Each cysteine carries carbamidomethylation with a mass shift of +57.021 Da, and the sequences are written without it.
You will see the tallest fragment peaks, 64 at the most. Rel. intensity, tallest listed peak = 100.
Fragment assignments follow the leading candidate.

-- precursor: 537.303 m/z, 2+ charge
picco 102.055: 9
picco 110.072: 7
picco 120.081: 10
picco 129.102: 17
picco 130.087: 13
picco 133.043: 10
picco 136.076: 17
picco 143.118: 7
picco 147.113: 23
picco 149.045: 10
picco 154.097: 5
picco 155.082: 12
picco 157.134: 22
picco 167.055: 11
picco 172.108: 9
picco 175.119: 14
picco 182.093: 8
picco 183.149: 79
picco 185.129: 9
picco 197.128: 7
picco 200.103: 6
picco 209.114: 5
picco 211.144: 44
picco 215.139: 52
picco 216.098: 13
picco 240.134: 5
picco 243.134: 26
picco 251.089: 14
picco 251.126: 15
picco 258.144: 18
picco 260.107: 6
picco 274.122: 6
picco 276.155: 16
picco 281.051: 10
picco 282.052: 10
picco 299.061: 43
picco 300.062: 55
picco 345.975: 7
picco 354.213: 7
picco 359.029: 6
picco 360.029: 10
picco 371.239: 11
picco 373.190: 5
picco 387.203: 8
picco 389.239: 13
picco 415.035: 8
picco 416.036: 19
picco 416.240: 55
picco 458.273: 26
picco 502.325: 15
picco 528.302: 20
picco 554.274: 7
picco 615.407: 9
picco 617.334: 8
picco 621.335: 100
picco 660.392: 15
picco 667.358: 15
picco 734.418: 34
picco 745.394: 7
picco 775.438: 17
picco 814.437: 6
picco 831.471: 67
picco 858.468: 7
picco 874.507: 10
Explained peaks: y_1 +K at 147.113, y_2 +E at 276.155, y_3 +I at 389.239, y_4 +L at 502.325, y_5 +I at 615.407, y_6 +C at 775.438, y_7 +V at 874.507, b_2 +QA at 200.103, y_1-H2O at 129.102, y_1-NH3 at 130.087, y_2-H2O at 258.144, b_2-H2O at 182.093, b_5-H2O at 554.274, b_6-H2O at 667.358, a_2 at 172.108, p-H2O++ at 528.302, imm. E at 102.055, imm. C(cam) at 133.043
Peptide candidates: {"QAVCILIEK": 0.99}
PTMs: only the fixed ones | Chemical formula: C47H84N12O14S | Calculated mass: 1072.5951 Da | Bond coverage: 7 of 8 | Protein's organism: Mus musculus | Observed mass: 1072.591 Da | Residues the ladder does not order: Q1-A2

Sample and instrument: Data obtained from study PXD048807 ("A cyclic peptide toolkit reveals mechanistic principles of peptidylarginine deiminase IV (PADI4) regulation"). Species sampled: Mus musculus. Conditions of this sample: strain: E14 mouse embryonic stem cells; material: cell lysate; genotype: stable expression of human PADI4; extract: cyclic peptide pull-down. The enzyme used for digestion was trypsin. How were the spectra acquired? On Q Exactive, using HCD.